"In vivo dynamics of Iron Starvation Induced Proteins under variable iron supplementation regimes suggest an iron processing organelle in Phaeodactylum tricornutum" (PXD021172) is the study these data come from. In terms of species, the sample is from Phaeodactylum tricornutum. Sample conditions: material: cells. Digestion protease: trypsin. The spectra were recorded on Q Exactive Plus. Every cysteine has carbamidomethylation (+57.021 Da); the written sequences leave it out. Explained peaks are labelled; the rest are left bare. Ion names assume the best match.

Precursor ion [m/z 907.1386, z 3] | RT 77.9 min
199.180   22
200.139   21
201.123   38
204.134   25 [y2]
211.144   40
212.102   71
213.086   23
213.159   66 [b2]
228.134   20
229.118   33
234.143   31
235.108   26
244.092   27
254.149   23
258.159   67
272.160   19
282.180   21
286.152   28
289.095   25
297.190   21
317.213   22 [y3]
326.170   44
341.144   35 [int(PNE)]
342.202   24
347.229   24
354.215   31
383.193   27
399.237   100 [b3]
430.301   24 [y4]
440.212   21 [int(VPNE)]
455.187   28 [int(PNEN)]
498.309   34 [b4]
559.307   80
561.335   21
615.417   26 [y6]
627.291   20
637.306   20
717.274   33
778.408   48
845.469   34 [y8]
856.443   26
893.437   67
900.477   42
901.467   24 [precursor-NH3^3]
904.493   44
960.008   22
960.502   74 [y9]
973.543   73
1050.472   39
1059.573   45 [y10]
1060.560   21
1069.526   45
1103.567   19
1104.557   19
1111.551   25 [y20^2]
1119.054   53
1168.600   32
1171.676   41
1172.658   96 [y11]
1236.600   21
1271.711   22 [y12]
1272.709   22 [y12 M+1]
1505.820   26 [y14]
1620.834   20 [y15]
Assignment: LVWVPNENFDSFVLVDDDGKLLGK, probability 99%
Chemical formula: C126H191N29O38; Monoisotopic mass: 2718.3905 Da; Error: +1.3 ppm; Bonds covered: 14 of 23; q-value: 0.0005; Protein: Uncharacterized protein (PHATRDRAFT_35224, B7FXX0); Taxon: Phaeodactylum tricornutum; Measured neutral mass: 2718.394 Da